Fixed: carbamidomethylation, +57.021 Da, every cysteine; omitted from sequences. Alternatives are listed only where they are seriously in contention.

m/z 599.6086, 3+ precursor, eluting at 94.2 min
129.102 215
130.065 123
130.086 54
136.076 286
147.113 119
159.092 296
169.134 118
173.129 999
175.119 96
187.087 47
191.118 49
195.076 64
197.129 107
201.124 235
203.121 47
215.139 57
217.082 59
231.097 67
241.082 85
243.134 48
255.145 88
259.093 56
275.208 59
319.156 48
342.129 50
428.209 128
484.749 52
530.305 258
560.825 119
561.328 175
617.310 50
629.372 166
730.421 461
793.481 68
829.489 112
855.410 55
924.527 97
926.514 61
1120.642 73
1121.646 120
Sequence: YDDGDESWVTVNQLR
Reliability: 90%
Mods: none
Theoretical neutral mass: 1795.8013 Da
Mass error: +1.5 ppm
Matched intensity: 31%
Bond coverage: 5 of 14
Observed mass: 1795.804 Da
Peak assignments: imm Y 136.076, imm W 159.092, y1 175.119, y4 530.305, y5 629.372, y6 730.421, y7 829.489

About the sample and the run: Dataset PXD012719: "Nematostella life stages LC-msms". This one is from Nematostella vectensis. Digestion enzyme: trypsin. Note that the data were acquired on Q Exactive with HCD fragmentation.